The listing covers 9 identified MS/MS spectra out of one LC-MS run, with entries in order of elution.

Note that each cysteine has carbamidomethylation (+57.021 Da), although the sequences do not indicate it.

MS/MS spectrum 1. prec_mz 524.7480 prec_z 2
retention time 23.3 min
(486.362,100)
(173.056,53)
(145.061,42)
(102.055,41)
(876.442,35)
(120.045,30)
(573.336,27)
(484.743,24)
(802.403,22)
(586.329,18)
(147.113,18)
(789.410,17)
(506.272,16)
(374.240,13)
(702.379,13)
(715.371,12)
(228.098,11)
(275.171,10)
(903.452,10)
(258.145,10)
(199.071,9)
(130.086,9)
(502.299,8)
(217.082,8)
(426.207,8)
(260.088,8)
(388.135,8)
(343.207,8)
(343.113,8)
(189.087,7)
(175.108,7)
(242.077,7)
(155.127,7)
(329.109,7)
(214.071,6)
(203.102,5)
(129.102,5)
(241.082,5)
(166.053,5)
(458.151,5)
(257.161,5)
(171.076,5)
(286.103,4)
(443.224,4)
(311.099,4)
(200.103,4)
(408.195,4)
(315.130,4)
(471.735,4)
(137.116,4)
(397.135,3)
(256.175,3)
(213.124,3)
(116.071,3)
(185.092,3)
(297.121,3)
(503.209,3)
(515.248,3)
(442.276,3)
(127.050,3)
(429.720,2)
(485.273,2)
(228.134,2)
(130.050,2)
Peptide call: (carb)-ESSEAQVQK
Certainty: 0.99
Fragment annotation: 102.055 = immonium E; 129.102 = y1-H2O; 130.086 = y1-NH3; 145.061 = a1; 147.113 = y1; 173.056 = b1; 242.077 = b2-H2O; 257.161 = y2-H2O; 258.145 = y2-NH3; 260.088 = b2; 275.171 = y2; 329.109 = b3-H2O; 374.240 = y3; 429.720 = y8-H2O++; 458.151 = b4-H2O; 485.273 = y4-NH3; 502.299 = y4; 573.336 = y5; 702.379 = y6; 789.410 = y7; 876.442 = y8

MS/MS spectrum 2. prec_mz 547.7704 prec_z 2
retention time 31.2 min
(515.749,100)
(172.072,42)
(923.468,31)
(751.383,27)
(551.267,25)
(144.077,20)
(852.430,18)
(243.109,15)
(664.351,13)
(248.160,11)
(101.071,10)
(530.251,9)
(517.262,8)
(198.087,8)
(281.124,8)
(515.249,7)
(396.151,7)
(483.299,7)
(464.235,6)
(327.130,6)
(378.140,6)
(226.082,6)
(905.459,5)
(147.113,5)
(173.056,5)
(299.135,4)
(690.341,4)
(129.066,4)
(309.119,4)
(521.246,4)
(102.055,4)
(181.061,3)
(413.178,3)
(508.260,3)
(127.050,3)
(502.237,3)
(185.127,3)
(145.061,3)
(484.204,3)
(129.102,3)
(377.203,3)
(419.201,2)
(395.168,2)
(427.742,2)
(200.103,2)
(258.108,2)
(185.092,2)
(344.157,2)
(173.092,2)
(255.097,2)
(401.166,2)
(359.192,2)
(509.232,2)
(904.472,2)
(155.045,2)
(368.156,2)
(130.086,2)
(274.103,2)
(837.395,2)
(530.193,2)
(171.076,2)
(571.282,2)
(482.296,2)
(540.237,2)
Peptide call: (carb)-QATSISSETK
Certainty: 0.99
Fragment annotation: 101.071 = immonium Q; 102.055 = immonium E; 129.102 = y1-H2O; 130.086 = y1-NH3; 144.077 = a1; 147.113 = y1; 172.072 = b1; 173.092 = internal-AT; 226.082 = b2-NH3; 243.109 = b2; 248.160 = y2; 327.130 = b3-NH3; 344.157 = b3; 359.192 = y3-H2O; 377.203 = y3; 413.178 = b4-H2O; 464.235 = y4; 551.267 = y5; 664.351 = y6; 751.383 = y7; 852.430 = y8; 905.459 = y9-H2O; 923.468 = y9

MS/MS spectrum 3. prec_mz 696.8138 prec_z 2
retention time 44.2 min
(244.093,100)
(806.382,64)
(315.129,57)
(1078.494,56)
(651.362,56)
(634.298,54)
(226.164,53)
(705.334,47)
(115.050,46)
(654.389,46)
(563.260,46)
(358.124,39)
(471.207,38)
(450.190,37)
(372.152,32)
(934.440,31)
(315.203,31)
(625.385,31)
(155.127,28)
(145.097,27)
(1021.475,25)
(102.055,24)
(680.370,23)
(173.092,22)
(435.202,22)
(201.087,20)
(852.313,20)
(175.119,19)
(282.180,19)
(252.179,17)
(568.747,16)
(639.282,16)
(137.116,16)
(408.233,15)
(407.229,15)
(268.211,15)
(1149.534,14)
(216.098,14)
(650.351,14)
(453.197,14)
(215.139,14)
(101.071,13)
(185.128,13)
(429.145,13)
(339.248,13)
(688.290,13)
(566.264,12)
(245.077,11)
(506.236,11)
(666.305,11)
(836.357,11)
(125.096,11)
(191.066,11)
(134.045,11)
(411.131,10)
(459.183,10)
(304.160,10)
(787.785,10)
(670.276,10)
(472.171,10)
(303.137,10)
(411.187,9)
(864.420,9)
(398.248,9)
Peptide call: (carb)-AEAGSQTAAGAMER
Certainty: 0.99
Fragment annotation: 101.071 = immonium Q; 102.055 = immonium E; 115.050 = b1; 145.097 = internal-TA-CO; 173.092 = internal-TA; 175.119 = y1; 201.087 = internal-EA; 216.098 = a2; 244.093 = b2; 304.160 = y2; 315.129 = b3; 372.152 = b4; 435.202 = y3; 459.183 = b5; 506.236 = y4; 563.260 = y5; 566.264 = y12-H2O++; 634.298 = y6; 670.276 = b7-H2O; 688.290 = b7; 705.334 = y7; 806.382 = y8; 934.440 = y9; 1021.475 = y10; 1078.494 = y11; 1149.534 = y12

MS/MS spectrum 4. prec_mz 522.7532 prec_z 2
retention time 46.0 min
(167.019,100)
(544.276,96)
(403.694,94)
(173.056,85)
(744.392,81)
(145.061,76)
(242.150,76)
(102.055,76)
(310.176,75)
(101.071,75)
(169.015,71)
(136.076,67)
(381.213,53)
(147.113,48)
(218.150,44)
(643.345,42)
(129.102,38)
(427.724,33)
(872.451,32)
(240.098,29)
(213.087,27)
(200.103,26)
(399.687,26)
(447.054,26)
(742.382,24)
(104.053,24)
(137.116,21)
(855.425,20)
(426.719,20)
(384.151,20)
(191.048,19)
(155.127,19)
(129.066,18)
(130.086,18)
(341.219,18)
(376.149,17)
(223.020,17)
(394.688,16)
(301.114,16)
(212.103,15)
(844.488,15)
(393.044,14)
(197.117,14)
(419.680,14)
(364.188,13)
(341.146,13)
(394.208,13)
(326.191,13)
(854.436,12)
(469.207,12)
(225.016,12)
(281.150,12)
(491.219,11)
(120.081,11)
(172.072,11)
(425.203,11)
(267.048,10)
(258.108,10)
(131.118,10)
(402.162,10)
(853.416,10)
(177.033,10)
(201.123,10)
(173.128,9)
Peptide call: (carb)-EQTVYYAK
Certainty: 0.99
Fragment annotation: 101.071 = immonium Q; 102.055 = immonium E; 129.102 = y1-H2O; 130.086 = y1-NH3; 136.076 = immonium Y; 145.061 = a1; 147.113 = y1; 173.056 = b1; 201.123 = y2-NH3; 218.150 = y2; 301.114 = b2; 364.188 = y3-NH3; 381.213 = y3; 384.151 = b3-H2O; 402.162 = b3; 427.724 = y7-H2O++; 544.276 = y4; 643.345 = y5; 744.392 = y6; 854.436 = y7-H2O; 855.425 = y7-NH3; 872.451 = y7

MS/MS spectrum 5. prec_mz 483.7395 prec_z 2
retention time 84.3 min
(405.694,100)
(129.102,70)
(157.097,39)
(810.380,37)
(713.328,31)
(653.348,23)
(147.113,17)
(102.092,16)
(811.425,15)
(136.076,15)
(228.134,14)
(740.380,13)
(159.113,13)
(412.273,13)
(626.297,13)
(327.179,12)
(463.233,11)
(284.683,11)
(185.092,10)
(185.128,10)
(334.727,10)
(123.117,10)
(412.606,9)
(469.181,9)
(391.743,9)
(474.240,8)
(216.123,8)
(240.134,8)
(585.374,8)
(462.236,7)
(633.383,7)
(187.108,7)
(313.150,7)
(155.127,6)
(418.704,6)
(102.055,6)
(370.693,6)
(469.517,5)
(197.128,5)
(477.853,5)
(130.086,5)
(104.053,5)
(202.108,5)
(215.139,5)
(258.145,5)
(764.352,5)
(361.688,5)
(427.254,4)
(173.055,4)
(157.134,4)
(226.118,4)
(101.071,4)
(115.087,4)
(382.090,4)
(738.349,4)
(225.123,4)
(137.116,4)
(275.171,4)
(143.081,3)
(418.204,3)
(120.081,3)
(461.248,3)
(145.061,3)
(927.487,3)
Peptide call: (carb)-LPSYGMQK
Certainty: 0.99
Fragment annotation: 101.071 = immonium Q; 104.053 = immonium M; 129.102 = a1; 130.086 = y1-NH3; 136.076 = immonium Y; 147.113 = y1; 157.097 = b1; 185.092 = internal-PS; 258.145 = y2-NH3; 275.171 = y2; 405.694 = y7++; 463.233 = y4; 626.297 = y5; 713.328 = y6; 810.380 = y7

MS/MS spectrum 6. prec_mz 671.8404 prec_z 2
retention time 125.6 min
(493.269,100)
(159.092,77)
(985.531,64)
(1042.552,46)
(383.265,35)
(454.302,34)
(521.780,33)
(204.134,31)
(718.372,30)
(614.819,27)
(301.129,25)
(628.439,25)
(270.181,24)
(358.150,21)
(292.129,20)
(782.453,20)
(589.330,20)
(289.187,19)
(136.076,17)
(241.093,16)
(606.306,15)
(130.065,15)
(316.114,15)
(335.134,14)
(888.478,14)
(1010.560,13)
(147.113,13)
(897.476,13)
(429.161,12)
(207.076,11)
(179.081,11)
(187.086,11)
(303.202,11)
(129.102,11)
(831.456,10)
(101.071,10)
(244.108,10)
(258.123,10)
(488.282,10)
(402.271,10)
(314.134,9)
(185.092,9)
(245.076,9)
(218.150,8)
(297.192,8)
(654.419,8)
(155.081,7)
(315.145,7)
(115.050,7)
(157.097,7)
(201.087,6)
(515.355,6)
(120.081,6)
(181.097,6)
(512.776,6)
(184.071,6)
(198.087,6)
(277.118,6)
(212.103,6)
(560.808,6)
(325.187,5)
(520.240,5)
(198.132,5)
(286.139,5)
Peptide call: (carb)-AWGPGLETGQVGK
Certainty: 0.99
Fragment annotation: 101.071 = immonium Q; 115.050 = b1; 129.102 = y1-H2O; 147.113 = y1; 155.081 = internal-GP; 157.097 = internal-VG; 159.092 = immonium W; 204.134 = y2; 212.103 = internal-GPG; 244.108 = internal-WG; 301.129 = b2; 303.202 = y3; 325.187 = internal-GPGL; 358.150 = b3; 488.282 = y5; 493.269 = y10++; 512.776 = y11-H2O++; 521.780 = y11++; 589.330 = y6; 606.306 = y12-NH3++; 614.819 = y12++; 718.372 = y7; 831.456 = y8; 888.478 = y9; 985.531 = y10; 1042.552 = y11

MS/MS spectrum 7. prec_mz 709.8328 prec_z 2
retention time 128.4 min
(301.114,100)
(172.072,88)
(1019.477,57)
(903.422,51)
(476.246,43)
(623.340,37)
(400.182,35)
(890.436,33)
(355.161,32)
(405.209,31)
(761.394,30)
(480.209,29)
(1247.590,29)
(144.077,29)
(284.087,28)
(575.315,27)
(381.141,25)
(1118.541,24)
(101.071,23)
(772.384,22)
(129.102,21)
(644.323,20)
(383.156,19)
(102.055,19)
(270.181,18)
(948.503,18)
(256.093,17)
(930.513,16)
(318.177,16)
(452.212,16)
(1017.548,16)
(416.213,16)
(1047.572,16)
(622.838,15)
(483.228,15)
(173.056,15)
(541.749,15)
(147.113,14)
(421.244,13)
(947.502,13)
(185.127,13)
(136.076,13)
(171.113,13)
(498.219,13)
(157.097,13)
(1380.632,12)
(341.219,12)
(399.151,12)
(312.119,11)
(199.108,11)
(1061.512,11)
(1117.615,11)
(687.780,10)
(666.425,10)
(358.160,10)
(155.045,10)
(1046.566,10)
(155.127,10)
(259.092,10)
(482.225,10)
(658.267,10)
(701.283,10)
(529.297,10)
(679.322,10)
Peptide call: (carb)-QEVEEWVASGNK
Certainty: 0.99
Fragment annotation: 101.071 = immonium Q; 102.055 = immonium E; 129.102 = y1-H2O; 144.077 = a1; 147.113 = y1; 171.113 = internal-VA; 172.072 = b1; 259.092 = internal-EE; 284.087 = b2-NH3; 301.114 = b2; 318.177 = y3; 358.160 = internal-EVE; 383.156 = b3-NH3; 400.182 = b3; 405.209 = y4; 476.246 = y5; 575.315 = y6; 658.267 = b5; 761.394 = y7; 890.436 = y8; 1019.477 = y9; 1118.541 = y10; 1247.590 = y11

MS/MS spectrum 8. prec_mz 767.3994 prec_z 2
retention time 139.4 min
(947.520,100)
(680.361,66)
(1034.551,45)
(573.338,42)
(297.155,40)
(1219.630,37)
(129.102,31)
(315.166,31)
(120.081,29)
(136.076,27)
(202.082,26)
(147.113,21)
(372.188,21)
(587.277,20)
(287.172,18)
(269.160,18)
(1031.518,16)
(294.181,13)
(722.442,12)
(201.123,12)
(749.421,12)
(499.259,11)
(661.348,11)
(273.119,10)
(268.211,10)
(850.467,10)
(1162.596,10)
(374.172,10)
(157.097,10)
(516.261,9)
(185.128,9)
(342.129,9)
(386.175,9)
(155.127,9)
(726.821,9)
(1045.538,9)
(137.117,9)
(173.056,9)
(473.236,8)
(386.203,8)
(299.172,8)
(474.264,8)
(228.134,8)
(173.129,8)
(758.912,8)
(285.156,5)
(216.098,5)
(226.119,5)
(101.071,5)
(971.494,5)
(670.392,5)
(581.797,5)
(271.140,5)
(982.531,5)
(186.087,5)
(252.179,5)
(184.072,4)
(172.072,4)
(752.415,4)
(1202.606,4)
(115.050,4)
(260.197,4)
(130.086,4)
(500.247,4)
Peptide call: (carb)-ASIGQSPGLPSTTFK
Certainty: 0.99
Fragment annotation: 101.071 = immonium Q; 115.050 = b1; 120.081 = immonium F; 129.102 = y1-H2O; 130.086 = y1-NH3; 147.113 = y1; 173.129 = internal-SI-CO; 184.072 = b2-H2O; 186.087 = internal-GQ; 201.123 = internal-SI; 202.082 = b2; 216.098 = internal-QS; 273.119 = internal-GQS; 287.172 = a3; 294.181 = y2; 297.155 = b3-H2O; 299.172 = internal-IGQ; 315.166 = b3; 372.188 = b4; 386.203 = internal-SIGQ; 474.264 = y9++; 500.247 = b5; 587.277 = b6; 680.361 = y6; 850.467 = y8; 947.520 = y9; 1034.551 = y10; 1202.606 = y12-NH3; 1219.630 = y12

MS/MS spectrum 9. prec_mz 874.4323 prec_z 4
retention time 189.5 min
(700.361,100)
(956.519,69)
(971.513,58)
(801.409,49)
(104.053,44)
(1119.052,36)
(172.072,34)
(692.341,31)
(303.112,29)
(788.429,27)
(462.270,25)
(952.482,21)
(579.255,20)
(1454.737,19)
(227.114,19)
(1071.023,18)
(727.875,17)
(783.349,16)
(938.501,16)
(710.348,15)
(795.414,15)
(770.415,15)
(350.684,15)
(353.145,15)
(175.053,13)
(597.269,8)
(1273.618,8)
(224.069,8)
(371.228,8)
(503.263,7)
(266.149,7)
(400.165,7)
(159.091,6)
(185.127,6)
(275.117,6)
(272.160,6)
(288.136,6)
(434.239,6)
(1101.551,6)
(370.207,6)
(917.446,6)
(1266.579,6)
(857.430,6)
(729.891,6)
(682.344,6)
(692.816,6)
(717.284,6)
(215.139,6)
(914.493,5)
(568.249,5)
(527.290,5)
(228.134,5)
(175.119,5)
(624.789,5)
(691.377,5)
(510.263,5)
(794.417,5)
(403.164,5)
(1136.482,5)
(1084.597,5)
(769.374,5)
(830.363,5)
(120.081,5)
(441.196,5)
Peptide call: (carb)-GAMPPAPVPAGTPAPPGPATMMPDGTLGLTPPTTER
Certainty: 0.90
Fragment annotation: 104.053 = immonium M; 172.072 = b2; 175.119 = y1; 215.139 = internal-TL; 266.149 = internal-PPA; 272.160 = internal-GTL; 275.117 = a3; 303.112 = b3; 350.684 = y6++; 400.165 = b4; 462.270 = internal-PPAPV; 568.249 = b6; 682.344 = y6-H2O; 700.361 = y6; 727.875 = y14++; 801.409 = y7; 914.493 = y8; 971.513 = y9; 1084.597 = y10; 1119.052 = y22++; 1273.618 = y26-NH3++; 1454.737 = y14

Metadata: Sample source (organism): Homo sapiens. The study asks how loss of mitochondrial DNA affects the whole cell by comparing rho0 cells with their parental osteosarcoma line 143B.TK-. Proteome, phosphoproteome and ubiquitinome were quantified by SILAC with label-swap replicates, so each run holds a mix of both cell lines. Targeted metabolomics by MRM was done alongside. Experimental condition: material: cells; strain: 143B.TK- and its rho0 derivative (mixed); method: SILAC labelling, Q Exactive; silac mix: rho0 cells versus parental 143B.TK- cells. The peptides result from digestion with trypsin. Dissociation method: HCD.